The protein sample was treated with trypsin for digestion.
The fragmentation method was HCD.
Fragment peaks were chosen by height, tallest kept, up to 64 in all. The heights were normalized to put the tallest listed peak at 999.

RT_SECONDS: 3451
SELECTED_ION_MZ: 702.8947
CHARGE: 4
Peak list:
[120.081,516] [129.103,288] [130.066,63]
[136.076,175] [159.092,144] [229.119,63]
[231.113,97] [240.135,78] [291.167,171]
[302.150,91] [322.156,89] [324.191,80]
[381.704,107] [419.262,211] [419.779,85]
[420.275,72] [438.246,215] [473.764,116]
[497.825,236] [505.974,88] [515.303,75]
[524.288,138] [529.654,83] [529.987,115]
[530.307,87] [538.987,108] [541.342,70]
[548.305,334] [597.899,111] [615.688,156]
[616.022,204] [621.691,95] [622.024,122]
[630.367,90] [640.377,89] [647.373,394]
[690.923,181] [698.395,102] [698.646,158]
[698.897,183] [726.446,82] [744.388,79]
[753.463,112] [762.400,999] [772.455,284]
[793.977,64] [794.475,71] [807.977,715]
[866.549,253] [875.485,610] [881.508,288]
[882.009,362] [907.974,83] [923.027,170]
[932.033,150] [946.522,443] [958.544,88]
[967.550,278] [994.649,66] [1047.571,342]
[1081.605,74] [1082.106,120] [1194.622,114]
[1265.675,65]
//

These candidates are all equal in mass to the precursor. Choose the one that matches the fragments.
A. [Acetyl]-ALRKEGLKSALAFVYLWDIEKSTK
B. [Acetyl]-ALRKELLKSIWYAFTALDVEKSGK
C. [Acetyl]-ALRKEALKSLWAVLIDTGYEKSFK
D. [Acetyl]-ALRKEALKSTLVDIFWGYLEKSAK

Selected: B, [Acetyl]-ALRKELLKSIWYAFTALDVEKSGK. The b and y ions that match come to 1 for A, 31 for B, 1 for C and 1 for D.

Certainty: 0.99
Assigned peaks: 120.081 F immonium | 129.103 y1-H2O | 136.076 Y immonium | 159.092 W immonium | 229.119 int LD | 291.167 y3 | 324.191 y6^2 | 381.704 y7^2 | 419.262 y4 | 438.246 y8^2 | 473.764 y9^2 | 497.825 b8^2 | 515.303 b12^3 | 524.288 y10^2 | 538.987 b13^3 | 541.342 b9^2 | 548.305 y5 | 621.691 b15^3 | 622.024 b15^3 M+1 | 640.377 b5 | 647.373 y6 | 690.923 b11^2 | 698.395 parent-H2O^4 | 698.646 parent-NH3^4 | 698.897 parent-NH3^4 M+1 | 744.388 y7-H2O | 753.463 b6 | 762.400 y7 | 772.455 b12^2 | 807.977 b13^2 | 866.549 b7 | 875.485 y8 | 881.508 b14^2 | 882.009 b14^2 M+1 | 907.974 y16^2 | 923.027 b15-H2O^2 | 932.033 b15^2 | 946.522 y9 | 958.544 b16-H2O^2 | 967.550 b16^2 | 994.649 b8 | 1047.571 y10 | 1081.605 b18^2 | 1082.106 b18^2 M+1 | 1265.675 y12